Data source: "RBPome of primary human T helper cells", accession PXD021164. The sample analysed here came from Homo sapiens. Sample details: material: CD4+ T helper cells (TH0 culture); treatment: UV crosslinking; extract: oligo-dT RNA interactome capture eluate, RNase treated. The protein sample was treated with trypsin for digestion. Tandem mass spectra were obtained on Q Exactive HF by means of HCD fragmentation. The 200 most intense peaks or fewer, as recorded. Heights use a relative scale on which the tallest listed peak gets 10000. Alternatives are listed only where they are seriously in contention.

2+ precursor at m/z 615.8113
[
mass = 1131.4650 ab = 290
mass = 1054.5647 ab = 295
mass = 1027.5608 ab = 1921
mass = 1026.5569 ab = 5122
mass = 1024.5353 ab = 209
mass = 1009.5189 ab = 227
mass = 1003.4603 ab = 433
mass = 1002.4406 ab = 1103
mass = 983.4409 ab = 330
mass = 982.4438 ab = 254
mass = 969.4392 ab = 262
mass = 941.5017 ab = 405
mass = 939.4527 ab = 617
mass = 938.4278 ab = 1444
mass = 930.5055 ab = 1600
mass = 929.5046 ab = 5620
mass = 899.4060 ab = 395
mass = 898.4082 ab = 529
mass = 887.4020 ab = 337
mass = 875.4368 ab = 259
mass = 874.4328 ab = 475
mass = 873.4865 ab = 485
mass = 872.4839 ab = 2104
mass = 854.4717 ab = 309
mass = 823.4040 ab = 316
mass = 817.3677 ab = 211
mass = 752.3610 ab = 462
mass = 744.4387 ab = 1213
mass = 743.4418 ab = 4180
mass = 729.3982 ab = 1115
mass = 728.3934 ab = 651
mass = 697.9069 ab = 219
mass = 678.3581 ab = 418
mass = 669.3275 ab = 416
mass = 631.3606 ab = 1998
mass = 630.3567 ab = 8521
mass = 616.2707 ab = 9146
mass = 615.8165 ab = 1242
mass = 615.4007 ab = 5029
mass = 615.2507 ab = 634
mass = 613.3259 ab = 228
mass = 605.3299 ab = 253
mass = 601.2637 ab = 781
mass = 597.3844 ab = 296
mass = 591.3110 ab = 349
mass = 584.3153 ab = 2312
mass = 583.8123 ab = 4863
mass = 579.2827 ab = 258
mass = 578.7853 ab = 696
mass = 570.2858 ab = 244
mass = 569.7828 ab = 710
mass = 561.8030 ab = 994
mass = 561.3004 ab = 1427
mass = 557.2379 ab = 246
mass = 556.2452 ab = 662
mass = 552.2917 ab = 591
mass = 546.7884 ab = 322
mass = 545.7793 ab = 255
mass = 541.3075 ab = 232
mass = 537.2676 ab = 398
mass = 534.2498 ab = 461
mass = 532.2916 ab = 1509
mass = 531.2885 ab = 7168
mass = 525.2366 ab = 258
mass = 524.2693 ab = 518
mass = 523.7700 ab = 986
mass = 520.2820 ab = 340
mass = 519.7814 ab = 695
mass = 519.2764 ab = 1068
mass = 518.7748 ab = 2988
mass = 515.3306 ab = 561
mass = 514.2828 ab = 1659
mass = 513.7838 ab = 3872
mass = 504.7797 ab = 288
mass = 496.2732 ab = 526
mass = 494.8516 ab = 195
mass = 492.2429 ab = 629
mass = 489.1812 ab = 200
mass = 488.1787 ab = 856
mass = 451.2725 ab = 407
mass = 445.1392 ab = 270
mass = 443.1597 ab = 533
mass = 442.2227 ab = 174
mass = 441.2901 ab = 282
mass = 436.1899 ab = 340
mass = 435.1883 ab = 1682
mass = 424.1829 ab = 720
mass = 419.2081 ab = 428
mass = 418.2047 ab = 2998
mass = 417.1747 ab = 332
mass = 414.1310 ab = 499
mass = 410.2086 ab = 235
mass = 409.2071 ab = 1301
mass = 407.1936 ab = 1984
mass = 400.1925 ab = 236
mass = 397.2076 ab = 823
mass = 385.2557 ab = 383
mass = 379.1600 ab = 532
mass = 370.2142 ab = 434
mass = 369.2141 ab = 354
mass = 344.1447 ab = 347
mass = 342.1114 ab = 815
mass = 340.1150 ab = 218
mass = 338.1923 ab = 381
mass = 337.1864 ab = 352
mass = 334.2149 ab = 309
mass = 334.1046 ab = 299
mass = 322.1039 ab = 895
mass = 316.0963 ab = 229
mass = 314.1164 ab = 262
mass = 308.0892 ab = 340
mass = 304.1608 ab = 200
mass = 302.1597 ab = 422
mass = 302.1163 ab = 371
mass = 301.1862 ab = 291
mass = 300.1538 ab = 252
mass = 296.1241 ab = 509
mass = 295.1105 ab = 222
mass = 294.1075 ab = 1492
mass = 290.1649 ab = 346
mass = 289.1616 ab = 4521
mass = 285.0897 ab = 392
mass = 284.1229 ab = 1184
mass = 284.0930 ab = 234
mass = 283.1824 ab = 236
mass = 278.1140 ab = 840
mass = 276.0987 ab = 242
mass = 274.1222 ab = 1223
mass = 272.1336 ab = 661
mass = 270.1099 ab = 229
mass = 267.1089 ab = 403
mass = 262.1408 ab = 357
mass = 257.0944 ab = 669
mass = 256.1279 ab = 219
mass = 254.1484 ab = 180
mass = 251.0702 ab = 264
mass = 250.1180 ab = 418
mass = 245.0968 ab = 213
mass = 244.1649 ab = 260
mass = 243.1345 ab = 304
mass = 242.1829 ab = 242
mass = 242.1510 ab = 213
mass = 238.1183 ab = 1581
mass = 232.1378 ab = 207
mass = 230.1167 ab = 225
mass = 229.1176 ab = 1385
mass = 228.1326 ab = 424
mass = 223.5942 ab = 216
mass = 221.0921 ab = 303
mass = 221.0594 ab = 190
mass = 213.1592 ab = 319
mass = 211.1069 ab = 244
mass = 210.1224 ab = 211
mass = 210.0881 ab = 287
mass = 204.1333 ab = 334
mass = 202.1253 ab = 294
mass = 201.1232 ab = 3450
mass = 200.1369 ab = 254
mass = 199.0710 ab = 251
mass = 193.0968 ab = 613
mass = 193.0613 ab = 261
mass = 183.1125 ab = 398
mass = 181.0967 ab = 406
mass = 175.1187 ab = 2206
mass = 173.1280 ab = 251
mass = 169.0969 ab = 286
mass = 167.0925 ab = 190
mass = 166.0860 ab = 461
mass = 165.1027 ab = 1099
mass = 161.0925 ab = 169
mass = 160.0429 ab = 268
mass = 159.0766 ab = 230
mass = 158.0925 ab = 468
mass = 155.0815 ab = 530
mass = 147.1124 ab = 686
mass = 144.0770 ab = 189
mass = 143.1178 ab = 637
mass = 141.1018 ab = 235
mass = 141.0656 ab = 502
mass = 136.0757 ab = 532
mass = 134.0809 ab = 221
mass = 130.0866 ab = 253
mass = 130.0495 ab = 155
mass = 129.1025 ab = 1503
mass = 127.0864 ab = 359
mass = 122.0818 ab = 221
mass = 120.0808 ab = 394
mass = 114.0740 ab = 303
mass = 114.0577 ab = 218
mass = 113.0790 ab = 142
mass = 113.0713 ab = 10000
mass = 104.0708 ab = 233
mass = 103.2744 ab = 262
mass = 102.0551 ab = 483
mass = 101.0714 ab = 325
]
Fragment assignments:
630.3567 y5
531.2885 y4
929.5046 y8
1026.5569 y9
583.8123 p-CH4SO 2+
289.1616 y2
743.4418 y6
513.7838 y9 2+
418.2047 y3
584.3153 p-CH4SO 2+ isotope
175.1187 y1
872.4839 y7
631.3606 y5 isotope
1027.5608 y9 isotope
514.2828 y9 2+ isotope
930.5055 y8 isotope
238.1183 b2-CH4SO
532.2916 y4 isotope
274.1222 a2
744.4387 y6 isotope
284.1229 internal PGE
488.1787 b4
397.2076 internal PGEL
601.2637 b5
424.1829 b4-CH4SO
272.1336 y2-NH3
155.0815 internal PG
496.2732 internal PGELV
873.4865 y7 isotope
102.0551 immonium E
158.0925 y1-NH3
419.2081 y3 isotope
537.2676 b5-CH4SO
302.1163 b2
127.0864 internal PG-CO
290.1649 y2 isotope
213.1592 internal LV
854.4717 y7-H2O
243.1345 internal EL
504.7797 y9-H2O 2+
300.1538 internal GEL
400.1925 y3-H2O
613.3259 y5-NH3
489.1812 b4 isotope
Possible identities:
1) [Carbamidomethyl]-M[Oxidation]PGELVLENR, 90%
Formula: C51H87N15O18S
Theoretical neutral mass: 1229.6074 Da
Mass error: +0.5 ppm
Intensity explained: 45%
Bond coverage: 9 of 9
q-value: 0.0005
Neutral mass: 1229.608 Da
Order not shown by the fragments: none